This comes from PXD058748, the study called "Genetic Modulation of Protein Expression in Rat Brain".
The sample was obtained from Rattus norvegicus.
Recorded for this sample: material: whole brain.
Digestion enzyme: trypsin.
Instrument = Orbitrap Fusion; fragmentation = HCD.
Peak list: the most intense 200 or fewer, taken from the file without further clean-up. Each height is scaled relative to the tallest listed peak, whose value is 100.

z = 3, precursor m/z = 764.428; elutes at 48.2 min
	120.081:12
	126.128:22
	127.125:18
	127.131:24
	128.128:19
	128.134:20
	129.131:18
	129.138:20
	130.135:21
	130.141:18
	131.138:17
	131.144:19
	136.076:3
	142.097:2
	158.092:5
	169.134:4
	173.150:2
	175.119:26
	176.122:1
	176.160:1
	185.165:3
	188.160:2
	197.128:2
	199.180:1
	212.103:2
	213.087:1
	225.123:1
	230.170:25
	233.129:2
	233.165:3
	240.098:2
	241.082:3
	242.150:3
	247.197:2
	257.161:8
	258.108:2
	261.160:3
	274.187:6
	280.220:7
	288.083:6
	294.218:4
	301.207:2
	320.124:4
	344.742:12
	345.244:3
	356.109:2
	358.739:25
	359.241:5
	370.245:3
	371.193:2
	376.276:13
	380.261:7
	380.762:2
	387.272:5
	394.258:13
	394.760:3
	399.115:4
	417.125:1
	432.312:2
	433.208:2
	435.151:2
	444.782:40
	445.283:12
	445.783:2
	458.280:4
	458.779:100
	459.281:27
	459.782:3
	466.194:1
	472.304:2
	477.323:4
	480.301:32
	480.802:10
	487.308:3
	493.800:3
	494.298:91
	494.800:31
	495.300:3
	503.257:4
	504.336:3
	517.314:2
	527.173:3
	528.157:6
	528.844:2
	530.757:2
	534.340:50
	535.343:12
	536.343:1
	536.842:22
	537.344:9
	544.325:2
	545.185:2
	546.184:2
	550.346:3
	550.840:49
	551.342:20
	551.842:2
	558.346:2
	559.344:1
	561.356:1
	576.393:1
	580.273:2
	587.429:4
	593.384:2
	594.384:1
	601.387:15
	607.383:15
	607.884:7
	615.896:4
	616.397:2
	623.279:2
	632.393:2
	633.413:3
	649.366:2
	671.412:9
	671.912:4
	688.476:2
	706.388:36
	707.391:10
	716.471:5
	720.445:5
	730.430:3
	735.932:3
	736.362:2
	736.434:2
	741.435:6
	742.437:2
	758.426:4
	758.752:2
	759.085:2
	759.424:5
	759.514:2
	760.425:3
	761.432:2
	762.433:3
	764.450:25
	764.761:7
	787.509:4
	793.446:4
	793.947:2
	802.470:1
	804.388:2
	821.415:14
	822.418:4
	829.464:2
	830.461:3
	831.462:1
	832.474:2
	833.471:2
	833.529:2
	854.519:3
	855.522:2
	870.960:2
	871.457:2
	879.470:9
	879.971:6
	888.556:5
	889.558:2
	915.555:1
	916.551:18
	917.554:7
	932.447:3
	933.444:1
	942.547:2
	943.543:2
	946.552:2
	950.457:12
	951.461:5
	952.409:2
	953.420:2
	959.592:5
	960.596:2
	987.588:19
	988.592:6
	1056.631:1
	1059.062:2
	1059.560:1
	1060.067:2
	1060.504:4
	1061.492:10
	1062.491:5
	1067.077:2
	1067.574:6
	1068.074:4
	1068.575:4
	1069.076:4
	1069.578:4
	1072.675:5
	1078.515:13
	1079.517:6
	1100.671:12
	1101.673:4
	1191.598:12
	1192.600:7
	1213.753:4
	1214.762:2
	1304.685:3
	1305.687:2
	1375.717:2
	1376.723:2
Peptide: [TMT6plex]-K[TMT6plex]EAEALLQEDGDFLVR
How sure: 99%
Modified residues: a TMT 6/10/11-plex tag on the N-terminus and a TMT 6/10/11-plex tag on K1 | Formula: C96[13C]8H169N23[15N]2O32 | Calculated monoisotopic mass: 2290.2575 Da | Share of listed intensity explained: 73% | Cleavages seen: 15 of 15 | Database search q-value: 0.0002 | Neutral mass: 2290.262 Da
Peaks accounted for: 175.119 y_1, 274.187 y_2, 387.272 y_3, 534.340 y_4, 649.366 y_5, 706.388 y_6, 821.415 y_7, 950.457 y_8, 1078.515 y_9, 1191.598 y_10, 1304.685 y_11, 1375.717 y_12, 587.429 b_1, 294.218 b_1++, 716.471 b_2, 358.739 b_2++, 787.509 b_3, 394.258 b_3++, 916.551 b_4, 458.779 b_4++, 987.588 b_5, 494.298 b_5++, 1100.671 b_6, 550.840 b_6++, 1213.753 b_7, 607.383 b_7++, 671.412 b_8++, 735.932 b_9++, 793.446 b_10++, 879.470 b_12++, 158.092 y_1-NH3, 257.161 y_2-NH3, 370.245 y_3-NH3, 517.314 y_4-NH3, 804.388 y_7-NH3, 932.447 y_8-H2O, 1060.504 y_9-H2O, 1061.492 y_9-NH3, 530.757 y_9-H2O++, 870.960 b_12-NH3++, 688.476 a_2, 759.514 a_3, 888.556 a_4, 959.592 a_5, 1072.675 a_6, 758.426 p-H2O+++, 233.165 internal-FL-CO, 240.098 internal-QE-H2O, 242.150 internal-LQ, 258.108 internal-QE, 261.160 internal-FL, 288.083 internal-DGD, 320.124 internal-GDF, 371.193 internal-LQE, 417.125 internal-EDGD, 433.208 internal-GDFL, 435.151 internal-DGDF, 120.081 immonium F, 230.170 tag ion, 126.128 reporter ion, 127.125 reporter ion, 127.131 reporter ion, 128.128 reporter ion, 128.134 reporter ion, 129.131 reporter ion, 129.138 reporter ion, 130.135 reporter ion, 130.141 reporter ion, 131.138 reporter ion, 131.144 reporter ion, 176.122 y_1 isotope, 359.241 b_2++ isotope, 394.760 b_3++ isotope, 459.281 b_4++ isotope, 459.782 b_4++ 2nd isotope, 494.800 b_5++ isotope, 495.300 b_5++ 2nd isotope, 535.343 y_4 isotope, 536.343 y_4 2nd isotope, 551.342 b_6++ isotope, 551.842 b_6++ 2nd isotope, 607.884 b_7++ isotope, 671.912 b_8++ isotope, 707.391 y_6 isotope, 736.434 b_9++ isotope, 793.947 b_10++ isotope, 822.418 y_7 isotope, 871.457 b_12-NH3++ isotope, 879.971 b_12++ isotope, 889.558 a_4 isotope, 917.554 b_4 isotope, 933.444 y_8-H2O isotope, 951.461 y_8 isotope, 960.596 a_5 isotope, 988.592 b_5 isotope, 1062.491 y_9-NH3 isotope, 1079.517 y_9 isotope, 1101.673 b_6 isotope, 1192.600 y_10 isotope, 1214.762 b_7 isotope, 1305.687 y_11 isotope, 1376.723 y_12 isotope